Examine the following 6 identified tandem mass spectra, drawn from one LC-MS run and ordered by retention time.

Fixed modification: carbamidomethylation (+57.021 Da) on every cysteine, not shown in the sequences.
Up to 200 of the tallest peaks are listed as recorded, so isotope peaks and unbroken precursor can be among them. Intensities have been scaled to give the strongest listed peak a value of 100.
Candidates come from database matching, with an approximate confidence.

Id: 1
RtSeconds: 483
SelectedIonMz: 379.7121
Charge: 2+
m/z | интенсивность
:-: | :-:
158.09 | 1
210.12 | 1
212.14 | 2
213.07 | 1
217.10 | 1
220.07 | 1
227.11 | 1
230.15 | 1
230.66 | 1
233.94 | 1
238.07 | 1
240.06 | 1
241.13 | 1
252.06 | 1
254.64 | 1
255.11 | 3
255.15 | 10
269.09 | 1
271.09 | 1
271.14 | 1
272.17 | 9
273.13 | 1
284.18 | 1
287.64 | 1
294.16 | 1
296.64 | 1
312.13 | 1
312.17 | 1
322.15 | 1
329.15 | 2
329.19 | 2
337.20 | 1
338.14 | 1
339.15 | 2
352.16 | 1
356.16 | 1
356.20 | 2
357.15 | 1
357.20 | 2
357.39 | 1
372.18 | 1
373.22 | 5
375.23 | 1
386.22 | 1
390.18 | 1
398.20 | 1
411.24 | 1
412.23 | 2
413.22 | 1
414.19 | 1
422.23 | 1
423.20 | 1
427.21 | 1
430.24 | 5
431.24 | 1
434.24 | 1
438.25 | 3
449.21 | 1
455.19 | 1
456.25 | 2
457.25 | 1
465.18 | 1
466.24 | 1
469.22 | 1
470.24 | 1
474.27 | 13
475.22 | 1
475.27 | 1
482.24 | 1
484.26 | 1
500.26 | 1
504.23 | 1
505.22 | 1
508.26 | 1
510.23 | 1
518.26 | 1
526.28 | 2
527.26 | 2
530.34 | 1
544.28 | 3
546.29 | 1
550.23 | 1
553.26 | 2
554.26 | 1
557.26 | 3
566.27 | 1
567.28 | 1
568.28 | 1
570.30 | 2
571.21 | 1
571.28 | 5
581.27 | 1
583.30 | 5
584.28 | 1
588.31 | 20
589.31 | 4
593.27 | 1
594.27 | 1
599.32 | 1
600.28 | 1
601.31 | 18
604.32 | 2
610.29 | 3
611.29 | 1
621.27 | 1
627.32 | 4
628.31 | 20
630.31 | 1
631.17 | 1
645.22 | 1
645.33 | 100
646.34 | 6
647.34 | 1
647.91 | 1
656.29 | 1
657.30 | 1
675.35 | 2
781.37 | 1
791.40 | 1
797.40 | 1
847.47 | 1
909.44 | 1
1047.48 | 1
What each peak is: y2 272.17 | y3 373.22 | y4 474.27 | y5 588.31 | y6 645.33 | y2-NH3 255.15 | y5-H2O 570.30 | y5-NH3 571.28 | y6-H2O 627.32 | y6-NH3 628.31 | b6-NH3 567.28 | y4 iso1 475.27 | b6-NH3 iso1 568.28 | y5 iso1 589.31 | y6 iso1 646.34 | y6 iso2 647.34
Best hit: IGNTTPR (firm, 99%)
Calculated mass: 757.4083 Da
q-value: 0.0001
Protein match: TonB-linked outer membrane protein, SusC/RagA family (SAMN05444388_102376, A0A1M5J463)
Protein's organism: Flavobacterium johnsoniae

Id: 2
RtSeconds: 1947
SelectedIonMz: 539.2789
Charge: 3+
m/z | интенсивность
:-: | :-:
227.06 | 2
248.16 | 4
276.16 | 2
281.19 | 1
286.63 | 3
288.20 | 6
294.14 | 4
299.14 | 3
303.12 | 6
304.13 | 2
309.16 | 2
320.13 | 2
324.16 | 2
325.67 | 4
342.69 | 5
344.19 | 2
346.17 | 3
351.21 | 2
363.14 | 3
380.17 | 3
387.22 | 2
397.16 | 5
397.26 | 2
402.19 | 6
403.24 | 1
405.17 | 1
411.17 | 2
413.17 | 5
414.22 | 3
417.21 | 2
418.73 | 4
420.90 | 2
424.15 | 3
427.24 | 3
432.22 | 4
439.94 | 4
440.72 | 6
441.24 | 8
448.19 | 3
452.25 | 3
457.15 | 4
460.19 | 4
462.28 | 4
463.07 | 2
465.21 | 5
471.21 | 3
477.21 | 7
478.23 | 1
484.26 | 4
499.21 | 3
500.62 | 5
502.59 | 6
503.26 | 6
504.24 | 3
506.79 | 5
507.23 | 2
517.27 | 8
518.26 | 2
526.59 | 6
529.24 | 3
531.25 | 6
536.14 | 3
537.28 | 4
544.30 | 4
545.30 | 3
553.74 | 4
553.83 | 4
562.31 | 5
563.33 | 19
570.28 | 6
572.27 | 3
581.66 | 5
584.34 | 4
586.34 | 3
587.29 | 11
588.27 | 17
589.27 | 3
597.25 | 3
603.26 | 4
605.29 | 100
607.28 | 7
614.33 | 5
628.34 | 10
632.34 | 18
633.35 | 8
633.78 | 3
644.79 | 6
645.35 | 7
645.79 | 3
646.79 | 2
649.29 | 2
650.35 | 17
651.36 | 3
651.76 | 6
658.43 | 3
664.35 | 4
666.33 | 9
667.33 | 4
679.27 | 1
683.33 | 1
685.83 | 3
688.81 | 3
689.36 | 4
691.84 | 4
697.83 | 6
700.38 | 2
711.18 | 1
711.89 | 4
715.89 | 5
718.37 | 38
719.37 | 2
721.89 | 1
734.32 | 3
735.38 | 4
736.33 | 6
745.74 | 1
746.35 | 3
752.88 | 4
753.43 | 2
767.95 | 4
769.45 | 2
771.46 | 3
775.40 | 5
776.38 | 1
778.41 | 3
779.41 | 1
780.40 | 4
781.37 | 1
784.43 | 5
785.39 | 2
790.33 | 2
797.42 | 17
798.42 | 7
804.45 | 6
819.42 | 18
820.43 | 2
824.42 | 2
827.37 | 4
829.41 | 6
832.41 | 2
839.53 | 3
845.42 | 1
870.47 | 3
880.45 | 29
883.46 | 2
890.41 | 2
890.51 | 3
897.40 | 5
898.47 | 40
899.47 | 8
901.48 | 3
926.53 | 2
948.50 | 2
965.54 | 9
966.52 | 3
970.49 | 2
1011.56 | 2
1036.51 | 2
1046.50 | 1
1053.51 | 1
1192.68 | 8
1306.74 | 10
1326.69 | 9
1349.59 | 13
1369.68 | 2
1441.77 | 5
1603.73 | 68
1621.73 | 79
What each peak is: y2 248.16 | y5 605.29 | y6 718.37 | y7 819.42 | y9 1053.51 | b5 563.33 | b6 650.35 | b6++ 325.67 | b7 797.42 | b8 898.47 | b9 1011.56 | y3-H2O 344.19 | y5-NH3 588.27 | y5-H2O++ 294.14 | y6-H2O 700.38 | y9-NH3 1036.51 | y9-H2O++ 518.26 | y12-H2O++ 691.84 | b4-H2O 432.22 | b6-H2O 632.34 | b7-NH3 780.40 | b8-H2O 880.45 | b8-H2O++ 440.72 | a8 870.47 | y5-NH3 iso1 589.27 | b6-H2O iso1 633.35 | b6 iso1 651.36 | y6 iso1 719.37 | b7 iso1 798.42 | y7 iso1 820.43
Best hit: KSYALSFTIQDNTK (good, 90%)
Calculated mass: 1614.8253 Da
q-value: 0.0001
Protein match: Phenylalanine--tRNA ligase beta subunit (pheT, A0A1M5SIL1)
Protein's organism: Flavobacterium johnsoniae
Probable second peptide in the scan: QHNQDLINSSKDLTVLTTK/4 at m/z 539.54, with b3 380.17 | b6 736.33 | y8 890.51 | y11 1192.68

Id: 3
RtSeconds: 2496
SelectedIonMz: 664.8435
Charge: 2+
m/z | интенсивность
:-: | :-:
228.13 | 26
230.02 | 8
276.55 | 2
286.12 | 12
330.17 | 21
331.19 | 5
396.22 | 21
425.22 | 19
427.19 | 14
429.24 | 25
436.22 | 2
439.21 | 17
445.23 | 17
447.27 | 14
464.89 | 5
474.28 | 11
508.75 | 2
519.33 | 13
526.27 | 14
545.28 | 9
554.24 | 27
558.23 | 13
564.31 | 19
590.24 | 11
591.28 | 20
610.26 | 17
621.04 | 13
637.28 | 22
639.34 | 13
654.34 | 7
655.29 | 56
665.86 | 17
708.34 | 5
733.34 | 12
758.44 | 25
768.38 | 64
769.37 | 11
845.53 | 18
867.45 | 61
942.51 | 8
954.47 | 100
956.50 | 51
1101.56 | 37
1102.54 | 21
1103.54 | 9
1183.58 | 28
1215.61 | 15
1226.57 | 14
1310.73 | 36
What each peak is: y3 439.21 | y4 554.24 | y5 655.29 | y6 768.38 | y7 867.45 | y8 954.47 | y9 1101.56 | y10 1215.61 | b2 228.13 | y5-H2O 637.28 | y7-H2O++ 425.22 | internal ITD 330.17
Best hit: LNFSVITDYEK (firm, 99%)
Calculated mass: 1327.6660 Da
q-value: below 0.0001
Protein match: Outer membrane receptor proteins, mostly Fe transport (SAMN05444388_103225, A0A1M5KUY8)
Protein's organism: Flavobacterium johnsoniae

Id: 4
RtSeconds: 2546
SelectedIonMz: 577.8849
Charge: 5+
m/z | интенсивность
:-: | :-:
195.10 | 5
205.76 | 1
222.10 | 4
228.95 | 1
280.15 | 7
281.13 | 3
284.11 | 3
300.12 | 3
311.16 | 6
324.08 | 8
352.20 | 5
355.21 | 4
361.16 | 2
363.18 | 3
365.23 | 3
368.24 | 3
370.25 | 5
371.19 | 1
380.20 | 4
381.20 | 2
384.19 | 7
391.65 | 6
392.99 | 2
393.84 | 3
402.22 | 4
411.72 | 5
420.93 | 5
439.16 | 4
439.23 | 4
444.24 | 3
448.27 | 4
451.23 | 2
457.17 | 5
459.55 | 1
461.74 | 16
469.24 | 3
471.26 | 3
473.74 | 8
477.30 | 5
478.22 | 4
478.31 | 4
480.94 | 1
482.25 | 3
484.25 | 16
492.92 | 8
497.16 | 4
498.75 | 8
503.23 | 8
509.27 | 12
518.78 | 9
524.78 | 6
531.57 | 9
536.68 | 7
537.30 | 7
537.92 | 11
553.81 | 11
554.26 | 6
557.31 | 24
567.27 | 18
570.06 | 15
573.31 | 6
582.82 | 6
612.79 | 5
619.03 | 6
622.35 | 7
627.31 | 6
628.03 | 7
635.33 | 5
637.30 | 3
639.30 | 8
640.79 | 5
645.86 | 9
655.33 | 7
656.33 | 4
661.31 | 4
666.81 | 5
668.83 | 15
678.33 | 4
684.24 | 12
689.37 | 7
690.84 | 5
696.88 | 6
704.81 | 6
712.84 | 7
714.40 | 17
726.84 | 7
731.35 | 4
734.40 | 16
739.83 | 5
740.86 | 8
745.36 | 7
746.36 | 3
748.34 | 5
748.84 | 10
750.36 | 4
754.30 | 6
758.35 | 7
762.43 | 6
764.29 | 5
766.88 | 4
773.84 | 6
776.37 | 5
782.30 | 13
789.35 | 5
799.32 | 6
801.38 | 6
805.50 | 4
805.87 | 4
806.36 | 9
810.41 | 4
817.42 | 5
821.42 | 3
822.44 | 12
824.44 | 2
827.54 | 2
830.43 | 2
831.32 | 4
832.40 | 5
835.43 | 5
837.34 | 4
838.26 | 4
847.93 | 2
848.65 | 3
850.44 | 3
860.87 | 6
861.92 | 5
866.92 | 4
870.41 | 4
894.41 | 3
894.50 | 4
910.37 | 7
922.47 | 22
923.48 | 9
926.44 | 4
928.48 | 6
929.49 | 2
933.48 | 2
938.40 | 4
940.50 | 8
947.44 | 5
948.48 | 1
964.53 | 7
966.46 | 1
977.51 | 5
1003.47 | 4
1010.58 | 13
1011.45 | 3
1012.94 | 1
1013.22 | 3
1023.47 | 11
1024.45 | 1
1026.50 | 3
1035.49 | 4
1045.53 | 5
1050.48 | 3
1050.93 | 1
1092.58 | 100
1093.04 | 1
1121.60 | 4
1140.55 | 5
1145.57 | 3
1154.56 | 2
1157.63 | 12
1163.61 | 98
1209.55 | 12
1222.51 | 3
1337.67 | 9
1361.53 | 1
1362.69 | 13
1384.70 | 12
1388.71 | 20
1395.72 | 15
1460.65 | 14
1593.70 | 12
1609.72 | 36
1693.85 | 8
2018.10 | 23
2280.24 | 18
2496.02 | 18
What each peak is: y3 355.21 | y4 484.25 | y6 734.40 | y7 821.42 | y8 922.47 | y8++ 461.74 | y10 1092.58 | y11 1163.61 | b4 439.16 | b7 782.30 | b7++ 391.65 | b9 1023.47 | b10 1209.55 | b11++ 640.79 | b13++ 748.34 | b14 1609.72 | b15++ 861.92 | b18+++ 655.33 | y7-H2O++ 402.22 | y11-H2O++ 573.31 | y16-NH3++ 830.43 | b7-H2O 764.29 | b9-H2O++ 503.23 | b13-NH3++ 739.83 | a7 754.30 | internal HDED 497.16 | y8 iso1 923.48
Best hit: DAHDEDVKLWATNNIAGLTSHLEHAK (good, 90%)
Calculated mass: 2884.4104 Da
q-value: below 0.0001
Protein match: Putative membrane protein (SAMN05444388_104212, A0A1M5ML25)
Protein's organism: Flavobacterium johnsoniae

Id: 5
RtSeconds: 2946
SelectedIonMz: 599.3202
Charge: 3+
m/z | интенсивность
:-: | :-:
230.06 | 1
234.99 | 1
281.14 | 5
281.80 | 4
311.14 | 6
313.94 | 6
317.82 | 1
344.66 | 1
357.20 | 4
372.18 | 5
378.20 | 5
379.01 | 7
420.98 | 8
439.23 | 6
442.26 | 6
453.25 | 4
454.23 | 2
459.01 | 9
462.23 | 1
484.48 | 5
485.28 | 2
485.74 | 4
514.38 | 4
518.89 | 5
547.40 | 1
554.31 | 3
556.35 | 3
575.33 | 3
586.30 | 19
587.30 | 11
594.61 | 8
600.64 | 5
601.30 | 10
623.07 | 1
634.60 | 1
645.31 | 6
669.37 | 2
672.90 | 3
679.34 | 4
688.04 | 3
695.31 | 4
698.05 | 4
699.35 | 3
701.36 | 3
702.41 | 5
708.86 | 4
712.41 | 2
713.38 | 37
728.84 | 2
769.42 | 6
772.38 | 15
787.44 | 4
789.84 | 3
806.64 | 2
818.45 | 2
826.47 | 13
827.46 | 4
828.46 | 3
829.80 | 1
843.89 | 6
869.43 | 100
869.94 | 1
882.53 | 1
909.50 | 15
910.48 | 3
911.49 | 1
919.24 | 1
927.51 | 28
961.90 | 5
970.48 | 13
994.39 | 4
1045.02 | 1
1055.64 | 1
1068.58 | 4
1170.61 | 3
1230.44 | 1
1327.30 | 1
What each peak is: y3 439.23 | y4 586.30 | y5 772.38 | y6 869.43 | y7 970.48 | y7++ 485.74 | b6 713.38 | b6++ 357.20 | b7 826.47 | b8 927.51 | b4-H2O 453.25 | b4-NH3 454.23 | b8-H2O 909.50 | b8-NH3 910.48 | internal FY 311.14 | y4 iso1 587.30 | b8-NH3 iso1 911.49
Best hit: KDNLEIITPWFYTR (good, 90%)
Calculated mass: 1794.9305 Da
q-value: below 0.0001
Protein match: Glycosyltransferase involved in cell wall bisynthesis (SAMN05444388_105258, A0A1M5P838)
Protein's organism: Flavobacterium johnsoniae

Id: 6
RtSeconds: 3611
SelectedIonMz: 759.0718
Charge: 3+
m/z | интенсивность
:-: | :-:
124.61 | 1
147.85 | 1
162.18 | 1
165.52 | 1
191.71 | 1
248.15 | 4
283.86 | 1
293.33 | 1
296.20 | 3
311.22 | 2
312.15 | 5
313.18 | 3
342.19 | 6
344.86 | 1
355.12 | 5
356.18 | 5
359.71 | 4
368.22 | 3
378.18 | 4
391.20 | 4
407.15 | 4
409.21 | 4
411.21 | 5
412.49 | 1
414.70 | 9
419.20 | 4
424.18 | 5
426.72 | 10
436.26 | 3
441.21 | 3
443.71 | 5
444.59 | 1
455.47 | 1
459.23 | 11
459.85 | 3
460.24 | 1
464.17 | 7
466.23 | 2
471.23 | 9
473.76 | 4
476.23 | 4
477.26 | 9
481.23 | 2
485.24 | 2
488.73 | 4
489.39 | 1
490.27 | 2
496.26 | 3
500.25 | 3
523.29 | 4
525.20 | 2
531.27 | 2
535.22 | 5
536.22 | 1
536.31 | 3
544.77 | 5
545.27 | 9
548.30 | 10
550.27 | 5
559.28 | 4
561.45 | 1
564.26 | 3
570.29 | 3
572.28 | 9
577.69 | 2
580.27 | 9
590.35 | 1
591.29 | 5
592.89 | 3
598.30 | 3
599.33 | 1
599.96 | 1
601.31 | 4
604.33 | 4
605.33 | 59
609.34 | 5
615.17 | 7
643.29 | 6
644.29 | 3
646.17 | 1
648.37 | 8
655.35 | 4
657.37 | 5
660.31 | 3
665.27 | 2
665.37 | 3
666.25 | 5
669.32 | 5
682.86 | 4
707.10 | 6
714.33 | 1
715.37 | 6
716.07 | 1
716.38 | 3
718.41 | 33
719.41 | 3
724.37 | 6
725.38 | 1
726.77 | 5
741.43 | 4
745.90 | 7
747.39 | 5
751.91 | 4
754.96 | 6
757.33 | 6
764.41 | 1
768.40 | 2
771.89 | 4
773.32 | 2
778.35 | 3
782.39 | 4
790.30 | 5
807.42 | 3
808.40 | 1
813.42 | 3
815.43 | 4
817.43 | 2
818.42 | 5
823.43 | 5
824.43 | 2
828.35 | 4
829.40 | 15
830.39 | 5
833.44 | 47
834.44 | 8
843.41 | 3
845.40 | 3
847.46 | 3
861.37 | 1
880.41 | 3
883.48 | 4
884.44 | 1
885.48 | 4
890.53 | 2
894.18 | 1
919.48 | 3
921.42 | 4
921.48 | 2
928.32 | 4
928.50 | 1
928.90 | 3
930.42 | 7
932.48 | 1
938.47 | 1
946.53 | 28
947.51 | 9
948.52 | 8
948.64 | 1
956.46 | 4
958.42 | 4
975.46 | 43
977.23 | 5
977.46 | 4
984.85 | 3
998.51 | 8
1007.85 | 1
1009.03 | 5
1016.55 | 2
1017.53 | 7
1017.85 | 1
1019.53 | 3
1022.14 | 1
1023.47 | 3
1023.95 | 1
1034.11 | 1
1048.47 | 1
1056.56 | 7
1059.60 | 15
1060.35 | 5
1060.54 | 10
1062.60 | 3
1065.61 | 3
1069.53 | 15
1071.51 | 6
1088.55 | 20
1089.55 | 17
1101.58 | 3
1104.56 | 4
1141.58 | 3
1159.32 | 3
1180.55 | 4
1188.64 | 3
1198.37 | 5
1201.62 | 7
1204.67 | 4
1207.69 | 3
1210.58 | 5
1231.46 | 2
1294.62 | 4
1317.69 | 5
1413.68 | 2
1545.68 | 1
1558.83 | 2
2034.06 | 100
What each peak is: y4 477.26 | y5 548.30 | y6 605.33 | y7 718.41 | y7++ 359.71 | y8 833.44 | y9 946.53 | y9++ 473.76 | y10 1059.60 | y19 2034.06 | y19++ 1017.53 | b5 436.26 | b8 813.42 | b9 884.44 | b10 998.51 | b11 1069.53 | y5-NH3 531.27 | y8-H2O 815.43 | y9-H2O 928.50 | y19-NH3++ 1009.03 | internal PVD 312.15 | internal PPVD 409.21
Best hit: GAIPPVDYANAFLLDIGAQTTK (good, 90%)
Calculated mass: 2274.1896 Da
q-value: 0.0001

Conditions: The sample under study is from Flavobacterium johnsoniae. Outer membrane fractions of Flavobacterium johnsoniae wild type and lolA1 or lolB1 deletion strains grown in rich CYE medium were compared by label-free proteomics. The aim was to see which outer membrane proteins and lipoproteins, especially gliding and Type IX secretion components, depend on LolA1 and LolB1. Peptides were generated by digestion with trypsin. What were the spectra measured on? timsTOF Pro.